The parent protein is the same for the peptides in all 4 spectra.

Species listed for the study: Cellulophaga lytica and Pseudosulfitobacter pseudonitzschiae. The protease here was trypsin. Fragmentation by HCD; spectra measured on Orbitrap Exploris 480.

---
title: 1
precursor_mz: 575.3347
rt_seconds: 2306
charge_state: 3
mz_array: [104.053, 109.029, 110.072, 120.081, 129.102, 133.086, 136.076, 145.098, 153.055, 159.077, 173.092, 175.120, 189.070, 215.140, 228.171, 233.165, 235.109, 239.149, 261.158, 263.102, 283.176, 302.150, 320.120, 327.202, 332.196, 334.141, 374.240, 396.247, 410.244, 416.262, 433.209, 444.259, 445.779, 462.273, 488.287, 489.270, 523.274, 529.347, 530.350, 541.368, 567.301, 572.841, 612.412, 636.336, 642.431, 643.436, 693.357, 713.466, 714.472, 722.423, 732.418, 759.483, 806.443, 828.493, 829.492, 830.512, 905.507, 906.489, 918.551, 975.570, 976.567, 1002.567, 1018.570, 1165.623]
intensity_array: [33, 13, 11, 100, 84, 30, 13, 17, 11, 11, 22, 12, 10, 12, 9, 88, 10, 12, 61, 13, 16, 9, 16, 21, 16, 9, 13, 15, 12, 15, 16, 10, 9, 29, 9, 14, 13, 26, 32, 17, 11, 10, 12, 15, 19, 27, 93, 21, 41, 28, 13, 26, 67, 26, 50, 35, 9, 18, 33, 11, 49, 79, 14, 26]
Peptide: LFAVKYPVIGFDINK (99%)
Ions assigned: 374.240 = y3 +INK, 489.270 = y4 +D, 636.336 = y5 +F, 693.357 = y6 +G, 806.443 = y7 +I, 905.507 = y8 +V, 1002.567 = y9 +P, 1165.623 = y10 +Y, 261.158 = b2 +LF, 332.196 = b3 +A, 722.423 = b6 +VKY, 410.244 = b7^2 +P, 918.551 = b8 +V, 732.418 = b13^2, 129.102 = y1-H2O, 444.259 = y8-H2O^2, 233.165 = a2, 228.171 = int VK, 235.109 = int FD-CO, 263.102 = int FD, 433.209 = int IGFD, 462.273 = int AVKY, 488.287 = int VKYP, 120.081 = immonium F, 136.076 = immonium Y
Looks chimeric with: ATFDALLQIR (2+, m/z 574.33): 173.092 = b2, 175.120 = y1, 416.262 = y3, 529.347 = y4, 642.431 = y5, 713.466 = y6, 828.493 = y7

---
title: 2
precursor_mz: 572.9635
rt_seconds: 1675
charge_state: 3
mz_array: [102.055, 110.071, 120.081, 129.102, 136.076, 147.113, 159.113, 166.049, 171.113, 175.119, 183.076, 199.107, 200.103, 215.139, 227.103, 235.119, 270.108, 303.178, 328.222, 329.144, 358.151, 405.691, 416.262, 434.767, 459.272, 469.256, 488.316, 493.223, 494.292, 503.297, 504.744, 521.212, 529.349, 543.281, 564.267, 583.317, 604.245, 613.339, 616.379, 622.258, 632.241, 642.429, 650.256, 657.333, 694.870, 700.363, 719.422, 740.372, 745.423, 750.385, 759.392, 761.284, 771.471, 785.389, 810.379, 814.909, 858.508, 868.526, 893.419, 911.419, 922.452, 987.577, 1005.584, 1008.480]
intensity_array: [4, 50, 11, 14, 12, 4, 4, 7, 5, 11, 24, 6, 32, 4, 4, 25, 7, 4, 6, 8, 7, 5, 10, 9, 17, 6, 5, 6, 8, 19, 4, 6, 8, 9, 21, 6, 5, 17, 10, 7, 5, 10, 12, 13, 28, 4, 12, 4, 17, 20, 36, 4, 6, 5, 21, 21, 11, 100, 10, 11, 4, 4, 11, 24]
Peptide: AQEYGYHPEIILAGR (99%)
Ions assigned: 175.119 = y1 +R, 303.178 = y3 +AG, 416.262 = y4 +L, 529.349 = y5 +I, 642.429 = y6 +I, 771.471 = y7 +E, 868.526 = y8 +P, 434.767 = y8^2, 1005.584 = y9 +H, 503.297 = y9^2, 613.339 = y11^2 +GY, 694.870 = y12^2 +Y, 759.392 = y13^2 +E, 200.103 = b2 +AQ, 329.144 = b3 +E, 987.577 = y9-H2O, 494.292 = y9-H2O^2, 750.385 = y13-H2O^2, 814.909 = y14-NH3^2, 183.076 = b2-NH3, 199.107 = int PE-CO, 227.103 = int PE, 235.119 = int HP, 358.151 = int GYH, 521.212 = int YGYH, 102.055 = immonium E, 110.071 = immonium H, 136.076 = immonium Y

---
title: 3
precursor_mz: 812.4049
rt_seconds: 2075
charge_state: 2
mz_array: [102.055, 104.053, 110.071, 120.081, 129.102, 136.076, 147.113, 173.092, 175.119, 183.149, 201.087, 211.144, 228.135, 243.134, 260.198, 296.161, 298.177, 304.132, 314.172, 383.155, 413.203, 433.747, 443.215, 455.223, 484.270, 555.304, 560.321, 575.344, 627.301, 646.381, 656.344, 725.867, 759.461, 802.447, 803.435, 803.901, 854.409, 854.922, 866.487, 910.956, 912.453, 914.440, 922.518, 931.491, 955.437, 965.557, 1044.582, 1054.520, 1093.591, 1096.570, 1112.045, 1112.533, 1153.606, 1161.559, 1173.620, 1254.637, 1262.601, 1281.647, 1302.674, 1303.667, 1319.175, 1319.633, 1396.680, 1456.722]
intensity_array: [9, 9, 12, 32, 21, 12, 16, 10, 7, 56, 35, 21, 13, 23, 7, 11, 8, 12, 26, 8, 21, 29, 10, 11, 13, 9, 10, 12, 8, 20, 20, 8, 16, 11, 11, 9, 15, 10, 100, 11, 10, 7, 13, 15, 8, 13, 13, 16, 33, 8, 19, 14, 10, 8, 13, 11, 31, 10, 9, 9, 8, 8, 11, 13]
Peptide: LNDGMGNYIASEIVK (98%)
Ions assigned: 147.113 = y1 +K, 575.344 = y5, 646.381 = y6 +A, 759.461 = y7 +I, 922.518 = y8 +Y, 1093.591 = y10 +GN, 1281.647 = y12 +GM, 1396.680 = y13 +D, 228.135 = b2 +LN, 129.102 = y1-H2O, 383.155 = b4-NH3, 803.901 = p-NH3^2, 102.055 = immonium E, 104.053 = immonium M, 136.076 = immonium Y

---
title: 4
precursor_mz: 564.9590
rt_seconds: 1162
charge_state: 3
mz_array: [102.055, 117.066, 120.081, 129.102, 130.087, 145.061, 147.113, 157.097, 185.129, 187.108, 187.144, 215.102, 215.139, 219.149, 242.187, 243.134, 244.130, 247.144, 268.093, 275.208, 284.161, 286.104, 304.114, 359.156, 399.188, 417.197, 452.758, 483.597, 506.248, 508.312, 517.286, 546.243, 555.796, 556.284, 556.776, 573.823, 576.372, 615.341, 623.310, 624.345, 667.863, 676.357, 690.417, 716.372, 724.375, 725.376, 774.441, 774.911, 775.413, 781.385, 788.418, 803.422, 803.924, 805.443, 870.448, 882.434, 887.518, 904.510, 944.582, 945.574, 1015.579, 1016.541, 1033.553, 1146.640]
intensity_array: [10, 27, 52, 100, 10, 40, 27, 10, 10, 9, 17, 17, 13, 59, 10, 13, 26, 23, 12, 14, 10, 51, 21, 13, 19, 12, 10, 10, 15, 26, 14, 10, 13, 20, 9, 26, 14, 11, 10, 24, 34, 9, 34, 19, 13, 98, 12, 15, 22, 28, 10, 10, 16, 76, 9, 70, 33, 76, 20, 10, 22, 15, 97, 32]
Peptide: SGVDSTLEVDNSTLKK (99%)
Ions assigned: 147.113 = y1 +K, 275.208 = y2 +K, 576.372 = y5 +STL, 690.417 = y6 +N, 805.443 = y7 +D, 904.510 = y8 +V, 452.758 = y8^2, 1033.553 = y9 +E, 517.286 = y9^2, 1146.640 = y10 +L, 573.823 = y10^2, 624.345 = y11^2 +T, 667.863 = y12^2 +S, 725.376 = y13^2 +D, 774.911 = y14^2 +V, 803.422 = y15^2 +G, 145.061 = b2 +SG, 244.130 = b3 +V, 359.156 = b4 +D, 129.102 = y1-H2O, 130.087 = y1-NH3, 788.418 = y7-NH3, 615.341 = y11-H2O^2, 716.372 = y13-H2O^2, 117.066 = a2, 157.097 = int GV, 187.108 = int VD-CO, 187.144 = int TL-CO, 215.102 = int VD, 215.139 = int TL, 242.187 = int LK, 243.134 = int LE, 286.104 = int DST-H2O, 304.114 = int DST, 417.197 = int DSTL, 102.055 = immonium E, 775.413 = y14^2+i, 803.924 = y15^2+i

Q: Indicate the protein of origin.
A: Nucleotide sugar dehydrogenase (Celly_2638, F0R9W0, Cellulophaga lytica).

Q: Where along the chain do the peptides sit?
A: LFAVKYPVIGFDINK (19-33), SGVDSTLEVDNSTLKK (41-56), AQEYGYHPEIILAGR (276-290), LNDGMGNYIASEIVK (292-306).

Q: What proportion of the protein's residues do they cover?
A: 61 of its 424 residues (14%).